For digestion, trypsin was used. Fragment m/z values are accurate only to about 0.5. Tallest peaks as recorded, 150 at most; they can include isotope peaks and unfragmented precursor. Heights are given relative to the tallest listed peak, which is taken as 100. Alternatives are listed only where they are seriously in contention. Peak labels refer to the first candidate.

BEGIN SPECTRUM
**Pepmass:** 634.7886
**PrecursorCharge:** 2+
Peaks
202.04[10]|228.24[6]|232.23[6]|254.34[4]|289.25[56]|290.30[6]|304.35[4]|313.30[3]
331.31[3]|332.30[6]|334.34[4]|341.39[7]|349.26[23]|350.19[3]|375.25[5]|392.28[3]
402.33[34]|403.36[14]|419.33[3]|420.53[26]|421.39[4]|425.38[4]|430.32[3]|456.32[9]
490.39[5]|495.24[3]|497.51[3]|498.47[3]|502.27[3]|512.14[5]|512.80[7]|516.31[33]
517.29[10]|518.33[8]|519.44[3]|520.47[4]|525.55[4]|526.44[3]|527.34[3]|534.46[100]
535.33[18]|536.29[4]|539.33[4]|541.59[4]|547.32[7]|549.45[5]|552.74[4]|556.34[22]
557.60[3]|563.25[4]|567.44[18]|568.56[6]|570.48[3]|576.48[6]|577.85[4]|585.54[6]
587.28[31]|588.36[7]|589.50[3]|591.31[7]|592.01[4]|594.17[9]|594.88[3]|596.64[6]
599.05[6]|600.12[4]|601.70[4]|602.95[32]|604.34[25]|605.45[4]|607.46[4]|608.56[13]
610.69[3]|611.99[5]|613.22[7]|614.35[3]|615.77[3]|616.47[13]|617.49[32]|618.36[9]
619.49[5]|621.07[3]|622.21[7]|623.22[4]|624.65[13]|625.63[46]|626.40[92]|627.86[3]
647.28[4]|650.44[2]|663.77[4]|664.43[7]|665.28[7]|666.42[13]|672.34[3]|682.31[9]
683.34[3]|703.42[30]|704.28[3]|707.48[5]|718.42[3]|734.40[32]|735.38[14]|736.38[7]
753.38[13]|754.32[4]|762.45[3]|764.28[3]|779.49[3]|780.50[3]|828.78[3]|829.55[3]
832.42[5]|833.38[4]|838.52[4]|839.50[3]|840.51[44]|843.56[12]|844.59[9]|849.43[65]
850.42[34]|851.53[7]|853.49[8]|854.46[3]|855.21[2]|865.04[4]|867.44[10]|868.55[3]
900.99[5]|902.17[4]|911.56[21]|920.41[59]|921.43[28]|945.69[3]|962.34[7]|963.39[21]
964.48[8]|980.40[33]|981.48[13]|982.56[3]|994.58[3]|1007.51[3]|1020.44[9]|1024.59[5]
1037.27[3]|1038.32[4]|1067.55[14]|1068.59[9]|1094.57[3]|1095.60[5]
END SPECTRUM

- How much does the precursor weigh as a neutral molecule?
  The expression (m/z − 1.00728) × 2 evaluates to 1267.563 Da.

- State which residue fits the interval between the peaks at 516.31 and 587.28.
  A gap of 70.97 fits alanine (A), residue mass 71.04.

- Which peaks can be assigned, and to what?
  232.23 is y(2), 289.25 is y(3), 402.33 is y(4), 516.31 is y(5), 587.28 is y(6), 734.40 is y(7), 849.43 is y(8), 920.41 is y(9), 1067.55 is y(10), 534.46 is y(10)++, 202.04 is b(2), 349.26 is b(3), 682.31 is b(6), 753.38 is b(7), 867.44 is b(8), 980.40 is b(9), 1094.57 is b(11), 963.39 is b(9)-NH3, 1020.44 is b(10)-NH3, 392.28 is a(4), 625.63 is parent-H2O++, 350.19 is b(3) 13C, 588.36 is y(6) 13C, 683.34 is b(6) 13C, 754.32 is b(7) 13C, 850.42 is y(8) 13C, 868.55 is b(8) 13C, 921.43 is y(9) 13C, 964.48 is b(9)-NH3 13C, 981.48 is b(9) 13C, 1068.59 is y(10) 13C

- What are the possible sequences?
  - SNFADM[Oxidation]ANIGGR, 0.99